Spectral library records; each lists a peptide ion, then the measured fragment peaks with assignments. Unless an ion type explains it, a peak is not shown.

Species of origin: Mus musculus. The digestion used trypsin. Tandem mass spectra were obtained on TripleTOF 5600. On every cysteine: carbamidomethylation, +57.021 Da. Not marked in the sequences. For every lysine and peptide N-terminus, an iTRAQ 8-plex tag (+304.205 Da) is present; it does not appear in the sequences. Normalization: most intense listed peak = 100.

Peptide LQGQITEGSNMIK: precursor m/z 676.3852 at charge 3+
259.1029(17) = int GSN
305.2116(50) = cleaved tag
418.2917(64) = b1
451.3148(76) = y1
546.3454(38) = b2
564.4020(45) = y2
586.3488(13) = b3-NH3
731.4379(100) = b4
844.5236(24) = b5
896.5072(12) = y5
927.5682(14) = b6-H2O
945.5708(21) = b6
1074.6051(12) = b7
1131.6422(13) = b8
1332.6869(15) = b10
Chance of being right: 0.99

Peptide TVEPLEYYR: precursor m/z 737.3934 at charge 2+
136.0750(16) = imm. Y
158.0899(9) = y1-NH3
175.1207(34) = y1
321.1576(11) = y2-NH3
340.1859(18) = int EPL
406.2585(21) = b1
484.2203(10) = y3-NH3
501.2472(31) = y3
505.3244(13) = b2
606.3775(6) = a3
634.3685(33) = b3
823.4054(8) = y6-NH3
840.4308(100) = y6
969.4605(21) = y7
973.5502(13) = b6
1068.5519(20) = y8
Chance of being right: 0.99

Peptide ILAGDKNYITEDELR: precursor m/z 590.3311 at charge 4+
136.0745(39) = imm. Y
158.0898(8) = y1-NH3
175.1170(26) = y1
215.1383(6) = int IT
245.0747(9) = int ED
271.1764(8) = y2-NH3
288.2029(28) = y2
346.1234(10) = int TED
390.2979(12) = a1
417.2451(26) = y3
418.2941(90) = b1
503.3836(5) = a2
531.3774(54) = b2
532.2717(18) = y4
602.4139(13) = b3
605.3511(6) = int GDK
661.3138(17) = y5
719.3950(11) = int GDKN
745.3326(5) = y6-NH3
762.3636(100) = y6
774.4660(10) = b5
875.4498(39) = y7
1038.5040(6) = y8
1152.5520(6) = y9
1206.7766(10) = b6
1320.8007(29) = b7
Chance of being right: 0.99